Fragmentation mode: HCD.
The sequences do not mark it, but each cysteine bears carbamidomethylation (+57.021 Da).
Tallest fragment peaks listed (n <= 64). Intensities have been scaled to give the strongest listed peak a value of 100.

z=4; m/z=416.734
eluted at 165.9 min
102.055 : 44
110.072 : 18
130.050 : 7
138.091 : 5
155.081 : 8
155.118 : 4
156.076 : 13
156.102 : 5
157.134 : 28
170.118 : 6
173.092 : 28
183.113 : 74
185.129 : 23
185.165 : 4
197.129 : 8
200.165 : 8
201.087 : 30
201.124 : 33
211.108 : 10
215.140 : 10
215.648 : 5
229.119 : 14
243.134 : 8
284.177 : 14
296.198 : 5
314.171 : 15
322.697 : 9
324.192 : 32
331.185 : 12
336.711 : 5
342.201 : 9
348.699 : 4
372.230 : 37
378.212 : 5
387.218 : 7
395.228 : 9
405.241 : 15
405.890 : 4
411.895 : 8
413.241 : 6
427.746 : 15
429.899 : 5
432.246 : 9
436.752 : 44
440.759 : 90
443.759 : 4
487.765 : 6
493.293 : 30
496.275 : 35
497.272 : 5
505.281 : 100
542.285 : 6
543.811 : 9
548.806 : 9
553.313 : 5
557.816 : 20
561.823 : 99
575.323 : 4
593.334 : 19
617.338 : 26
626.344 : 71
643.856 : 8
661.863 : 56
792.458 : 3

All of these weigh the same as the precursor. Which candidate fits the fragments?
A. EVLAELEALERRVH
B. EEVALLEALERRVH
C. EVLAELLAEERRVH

EVLAELEALERRVH, candidate A. Matches among the b and y ions: 13 for A, 8 for B and 11 for C.

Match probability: 99%
Labelled peaks: 156.076 -> y1, 284.177 -> y4(2+), 348.699 -> y5(2+), 405.241 -> y6(2+), 440.759 -> y7(2+), 505.281 -> y8(2+), 561.823 -> y9(2+), 626.344 -> y10(2+), 661.863 -> y11(2+), 229.119 -> b2, 342.201 -> b3, 413.241 -> b4, 542.285 -> b5, 432.246 -> y7-17(2+), 496.275 -> y8-18(2+), 553.313 -> y9-17(2+), 617.338 -> y10-18(2+), 211.108 -> b2-18, 324.192 -> b3-18, 395.228 -> b4-18, 102.055 -> a1, 201.124 -> a2, 157.134 -> LA-28 internal, 173.092 -> AE-28 internal, 185.129 -> LA internal, 201.087 -> AE internal, 215.140 -> EL-28 internal, 243.134 -> EL internal, 314.171 -> LAE internal, 110.072 -> immonium H